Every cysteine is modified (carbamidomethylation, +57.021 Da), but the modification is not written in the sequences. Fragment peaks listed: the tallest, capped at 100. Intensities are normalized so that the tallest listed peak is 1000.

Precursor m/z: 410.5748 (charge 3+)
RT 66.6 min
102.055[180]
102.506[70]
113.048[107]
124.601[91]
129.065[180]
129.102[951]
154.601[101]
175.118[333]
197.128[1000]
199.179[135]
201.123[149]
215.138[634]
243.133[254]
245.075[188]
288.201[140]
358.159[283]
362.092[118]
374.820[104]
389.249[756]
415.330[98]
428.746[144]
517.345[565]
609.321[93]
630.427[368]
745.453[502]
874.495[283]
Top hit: ELIEDLKTLR
P(correct): 99%
Other contenders: none in contention
Mods: none | Formula: C54H96N14O18 | Calculated mass: 1228.7027 Da | Bonds covered: 8 of 9 | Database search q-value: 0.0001 | Protein match: MAX gene-associated protein (MGA, Q8IWI9) | Taxon: Homo sapiens | Observed mass: 1228.703 Da | Residues whose order the peaks leave open: E1-L2
Fragment assignments: 175.118 = y1; 288.201 = y2; 389.249 = y3; 517.345 = y4; 630.427 = y5; 745.453 = y6; 874.495 = y7; 243.133 = b2; 428.746 = y7-H2O 2+; 102.055 = a1; 215.138 = a2; 245.075 = internal ED; 358.159 = internal IED

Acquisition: Sample from Homo sapiens. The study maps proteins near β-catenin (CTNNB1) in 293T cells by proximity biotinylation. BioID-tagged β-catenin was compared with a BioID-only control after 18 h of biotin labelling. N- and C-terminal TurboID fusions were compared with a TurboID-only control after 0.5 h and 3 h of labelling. Sample details: strain: HEK293T; material: cells, streptavidin pull-down of biotinylated proteins; treatment: biotin; dose: 500 µM biotin; time: 0.5 h biotin labelling; medium: DMEM with 10% fetal bovine serum. Digestion of the proteins employed trypsin. Fragmentation by HCD; spectra measured on LTQ Orbitrap Velos.